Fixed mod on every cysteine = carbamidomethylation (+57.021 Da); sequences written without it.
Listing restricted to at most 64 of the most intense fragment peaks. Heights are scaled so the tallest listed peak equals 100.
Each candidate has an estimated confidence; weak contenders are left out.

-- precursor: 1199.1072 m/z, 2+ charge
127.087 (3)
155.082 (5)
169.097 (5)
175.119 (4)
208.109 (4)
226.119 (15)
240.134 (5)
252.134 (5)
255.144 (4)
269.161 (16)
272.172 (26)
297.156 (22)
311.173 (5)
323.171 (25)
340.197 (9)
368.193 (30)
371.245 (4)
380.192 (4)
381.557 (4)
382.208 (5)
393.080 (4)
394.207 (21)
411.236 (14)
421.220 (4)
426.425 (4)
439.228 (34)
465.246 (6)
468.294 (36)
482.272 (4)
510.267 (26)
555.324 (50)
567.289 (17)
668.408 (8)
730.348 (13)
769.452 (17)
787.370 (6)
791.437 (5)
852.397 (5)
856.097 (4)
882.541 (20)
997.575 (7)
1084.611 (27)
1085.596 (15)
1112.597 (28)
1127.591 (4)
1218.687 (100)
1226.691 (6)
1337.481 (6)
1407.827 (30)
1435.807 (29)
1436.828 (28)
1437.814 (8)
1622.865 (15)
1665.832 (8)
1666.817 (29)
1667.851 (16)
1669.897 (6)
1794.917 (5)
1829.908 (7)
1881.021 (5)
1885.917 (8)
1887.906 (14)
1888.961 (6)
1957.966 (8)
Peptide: (carb)-GPAAAAAGYGCPLLSDLTLSPVPR - 90%
Formula: C105H169N29O33S | Theoretical neutral mass: 2396.2158 Da | Bond coverage: 11 of 23 | Protein match: Transcription factor Gibbin (AHDC1, Q5TGY3) | Location: 1530-1553 | Species: Homo sapiens | Observed mass: 2396.200 Da
What each peak is: y1 at 175.119, int. PAA at 240.134, y2-NH3 at 255.144, y2 at 272.172, int. PAAA at 311.173, y3 at 371.245, int. PAAAA at 382.208, y4 at 468.294, y5 at 555.324, y6 at 668.408, y7 at 769.452, y8 at 882.541, y9 at 997.575, y10 at 1084.611, y13 at 1407.827

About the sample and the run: The sample material stems from Homo sapiens. The proteins had been digested by trypsin. Fragmentation method: HCD.